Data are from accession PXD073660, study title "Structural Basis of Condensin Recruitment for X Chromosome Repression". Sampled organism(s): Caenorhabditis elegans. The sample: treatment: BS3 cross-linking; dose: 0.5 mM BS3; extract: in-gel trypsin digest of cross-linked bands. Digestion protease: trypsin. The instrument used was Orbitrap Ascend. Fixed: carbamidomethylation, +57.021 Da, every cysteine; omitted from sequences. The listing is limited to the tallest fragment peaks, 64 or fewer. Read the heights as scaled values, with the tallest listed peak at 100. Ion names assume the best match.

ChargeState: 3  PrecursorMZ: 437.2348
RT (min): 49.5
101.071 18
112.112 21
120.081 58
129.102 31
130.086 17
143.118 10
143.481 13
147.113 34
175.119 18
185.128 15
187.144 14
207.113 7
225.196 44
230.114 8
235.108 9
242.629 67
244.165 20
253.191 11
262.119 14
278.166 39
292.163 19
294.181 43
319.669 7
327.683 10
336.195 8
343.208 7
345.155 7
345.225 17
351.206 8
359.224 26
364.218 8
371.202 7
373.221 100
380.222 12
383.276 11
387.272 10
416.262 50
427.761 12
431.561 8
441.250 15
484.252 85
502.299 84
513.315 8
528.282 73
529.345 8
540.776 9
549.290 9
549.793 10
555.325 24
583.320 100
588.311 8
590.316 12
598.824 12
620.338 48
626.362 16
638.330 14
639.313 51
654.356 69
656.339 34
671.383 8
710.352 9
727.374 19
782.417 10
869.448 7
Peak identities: 101.071 (Imm-Q), 120.081 (Imm-F), 129.102 (y1-H2O), 130.086 (y1-NH3), 147.113 (y1), 185.128 (a2), 207.113 (internal SF-CO), 235.108 (internal SF), 242.629 (b4++), 292.163 (b5++), 294.181 (y2), 319.669 (y5-H2O++), 327.683 (b6++), 371.202 (internal VRD), 431.561 (precursor-NH3+++), 441.250 (y3), 484.252 (b4), 528.282 (y4), 540.776 (y9-NH3++), 549.290 (y9++), 549.793 (y9++ iso1), 555.325 (a5), 583.320 (b5), 590.316 (y10-NH3++), 598.824 (y10++), 626.362 (a6), 638.330 (y5-H2O), 639.313 (y5-NH3), 654.356 (b6), 656.339 (y5), 710.352 (y6-NH3), 727.374 (y6), 782.417 (b7), 869.448 (b8)
Ranked matches:
- [+42.0106]-AVRDVAQSFFK 90%
PTMs: acetylation on the N-terminus | Calculated monoisotopic mass: 1308.6826 Da | Intensity explained: 59% | Backbone bonds with an ion: 9 of 10 | From protein: Condensin complex subunit 1 (dpy-28, Q9U2M1) | Location: 1252-1262 | Protein's organism: Caenorhabditis elegans | Measured neutral mass: 1308.683 Da | Stretches of unproven order: R3-D4